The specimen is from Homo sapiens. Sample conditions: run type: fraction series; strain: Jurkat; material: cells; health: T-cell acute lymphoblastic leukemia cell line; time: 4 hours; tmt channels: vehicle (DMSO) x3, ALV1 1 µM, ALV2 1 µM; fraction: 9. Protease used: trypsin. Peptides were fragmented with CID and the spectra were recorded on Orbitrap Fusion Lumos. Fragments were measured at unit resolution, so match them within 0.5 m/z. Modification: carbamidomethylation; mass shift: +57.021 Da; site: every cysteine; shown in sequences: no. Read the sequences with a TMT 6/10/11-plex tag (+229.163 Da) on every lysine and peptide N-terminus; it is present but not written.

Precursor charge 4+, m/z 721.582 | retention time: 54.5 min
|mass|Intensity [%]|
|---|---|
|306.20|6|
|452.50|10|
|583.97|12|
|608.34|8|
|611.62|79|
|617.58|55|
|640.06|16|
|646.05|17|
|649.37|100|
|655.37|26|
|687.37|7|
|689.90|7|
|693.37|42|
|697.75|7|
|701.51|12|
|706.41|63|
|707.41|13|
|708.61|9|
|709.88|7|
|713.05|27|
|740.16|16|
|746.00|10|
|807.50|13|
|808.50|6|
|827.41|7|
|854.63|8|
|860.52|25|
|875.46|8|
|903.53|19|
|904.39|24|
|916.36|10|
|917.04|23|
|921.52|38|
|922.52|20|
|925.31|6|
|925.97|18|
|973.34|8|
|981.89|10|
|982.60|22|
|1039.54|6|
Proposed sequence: VQHCHYCGGSGM(ox)ETINTGPFVMR (highly likely)
PTMs: oxidation on M12 | Chemical formula: C118[13C]4H188N35[15N]O37S4 | Calculated monoisotopic mass: 2882.2924 Da | Bond coverage: 7 of 22 | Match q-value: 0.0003
Fragment assignments:
  306.20 y2
  649.37 y5
  706.41 y6
  807.50 y7
  921.52 y8
  583.97 b13+++
  925.31 b14++
  617.58 b14+++
  981.89 b15++
  655.37 b15+++
  693.37 b16+++
  746.00 b18+++
  903.53 y8-H2O
  904.39 y8-NH3
  916.36 b14-H2O++
  707.41 y6 M+1
  808.50 y7 M+1
  922.52 y8 M+1